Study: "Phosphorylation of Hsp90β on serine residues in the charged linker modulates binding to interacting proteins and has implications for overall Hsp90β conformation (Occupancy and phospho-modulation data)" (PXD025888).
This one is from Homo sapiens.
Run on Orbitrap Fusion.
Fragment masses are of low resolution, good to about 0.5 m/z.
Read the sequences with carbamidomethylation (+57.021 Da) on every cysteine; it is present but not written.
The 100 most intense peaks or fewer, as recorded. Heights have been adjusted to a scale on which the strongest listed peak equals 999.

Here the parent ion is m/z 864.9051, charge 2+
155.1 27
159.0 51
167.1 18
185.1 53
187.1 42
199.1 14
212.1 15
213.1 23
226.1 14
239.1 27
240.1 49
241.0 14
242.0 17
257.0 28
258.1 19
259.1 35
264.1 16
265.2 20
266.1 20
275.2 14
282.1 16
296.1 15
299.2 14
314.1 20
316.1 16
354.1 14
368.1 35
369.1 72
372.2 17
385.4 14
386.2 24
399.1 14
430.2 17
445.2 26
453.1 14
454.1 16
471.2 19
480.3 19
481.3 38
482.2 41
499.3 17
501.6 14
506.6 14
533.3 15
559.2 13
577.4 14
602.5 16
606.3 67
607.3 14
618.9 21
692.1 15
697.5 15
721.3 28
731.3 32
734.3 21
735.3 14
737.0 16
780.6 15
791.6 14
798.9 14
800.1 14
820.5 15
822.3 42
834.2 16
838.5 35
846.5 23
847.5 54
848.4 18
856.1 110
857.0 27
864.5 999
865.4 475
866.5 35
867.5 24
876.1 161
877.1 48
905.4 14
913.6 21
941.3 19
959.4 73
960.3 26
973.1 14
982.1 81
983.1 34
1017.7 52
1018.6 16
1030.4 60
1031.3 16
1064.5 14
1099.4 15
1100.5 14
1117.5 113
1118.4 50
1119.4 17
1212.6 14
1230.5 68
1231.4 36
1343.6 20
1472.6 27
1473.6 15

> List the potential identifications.
1) QQELLSAHTDFCNR[+10.0083] (99%)

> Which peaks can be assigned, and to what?
y1	185.1
y2	299.2
y4	606.3
y5	721.3
y6	822.3
y7	959.4
y7++	480.3
y8	1030.4
y9	1117.5
y10	1230.5
y11	1343.6
y12	1472.6
y12++	737.0
b2	257.0
b3	386.2
b4	499.3
y7-H2O	941.3
y10-H2O	1212.6
b2-H2O	239.1
b2-NH3	240.1
b3-H2O	368.1
b3-NH3	369.1
b4-H2O	481.3
b4-NH3	482.2
prec-H2O++	856.1
y4 isotope	607.3
y7 isotope	960.3
y8 isotope	1031.3
y9 isotope	1118.4
y10 isotope	1231.4
y12 isotope	1473.6

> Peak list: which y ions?
y1, y2, y4, y5, y6, y7, y8, y9, y10, y11 and y12.

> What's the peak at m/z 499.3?
m/z 499.3 represents b4, namely the first 4 residues (QQEL), charge 1+.

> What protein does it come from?
E3 ubiquitin-protein ligase ZNF598 (ZNF598, Q86UK7), residues 824 to 837.

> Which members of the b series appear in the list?
b2, b3 and b4.